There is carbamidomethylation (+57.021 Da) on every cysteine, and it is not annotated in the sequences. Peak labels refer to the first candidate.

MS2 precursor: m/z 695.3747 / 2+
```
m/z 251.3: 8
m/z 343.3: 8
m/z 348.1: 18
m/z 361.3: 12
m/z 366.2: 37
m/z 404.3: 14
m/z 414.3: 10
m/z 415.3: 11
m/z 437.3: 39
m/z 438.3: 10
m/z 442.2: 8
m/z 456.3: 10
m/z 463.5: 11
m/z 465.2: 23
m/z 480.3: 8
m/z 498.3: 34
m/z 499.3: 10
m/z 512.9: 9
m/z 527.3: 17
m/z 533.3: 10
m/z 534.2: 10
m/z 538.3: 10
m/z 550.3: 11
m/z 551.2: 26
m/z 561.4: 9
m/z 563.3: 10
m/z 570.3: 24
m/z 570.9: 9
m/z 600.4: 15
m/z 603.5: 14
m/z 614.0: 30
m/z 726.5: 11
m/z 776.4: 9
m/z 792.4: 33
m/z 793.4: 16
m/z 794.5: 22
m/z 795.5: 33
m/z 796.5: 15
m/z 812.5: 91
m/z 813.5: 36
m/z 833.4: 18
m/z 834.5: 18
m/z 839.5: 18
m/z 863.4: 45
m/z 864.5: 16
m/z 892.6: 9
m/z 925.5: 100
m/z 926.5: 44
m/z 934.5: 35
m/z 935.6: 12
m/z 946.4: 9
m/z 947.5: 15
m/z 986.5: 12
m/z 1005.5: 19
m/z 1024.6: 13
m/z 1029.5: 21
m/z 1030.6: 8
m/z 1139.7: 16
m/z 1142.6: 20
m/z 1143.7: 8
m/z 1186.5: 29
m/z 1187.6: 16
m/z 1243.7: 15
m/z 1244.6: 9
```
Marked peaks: b3-H2O 348.1 | y3 361.3 | b3 366.2 | y8²⁺ 463.5 | b4 465.2 | y4 498.3 | y4 isotope 499.3 | y9²⁺ 512.9 | a5 550.3 | y10²⁺ 570.3 | y11²⁺ 614.0 | b7-NH3 776.4 | y7-H2O 794.5 | y7 812.5 | y7 isotope 813.5 | y8 925.5 | y8 isotope 926.5 | y9 1024.6 | b9 1029.5 | b9 isotope 1030.6 | y10 1139.7 | b10 1142.6 | b10 isotope 1143.7 | b11 1243.7 | b11 isotope 1244.6
Best hit: YSDVIQSVHLTK - high
Modifications: none
Monoisotopic mass: 1388.7300 Da
Bond coverage: 9 of 11
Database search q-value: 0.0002
Protein's organism: Bdellovibrio bacteriovorus
Measured neutral mass: 1388.735 Da
Order taken from the database: Q6-V8

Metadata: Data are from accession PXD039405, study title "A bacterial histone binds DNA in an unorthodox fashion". The sample: organism: Bdellovibrio bacteriovorus; material: cells; extract: sucrose gradient top fraction (soluble cytosolic proteins); method: LTQ Orbitrap Velos, CID, 120 min stepped gradient. Proteins were digested with trypsin. The fragmentation method was CID. MS2 resolution: low (0.5 m/z tolerance).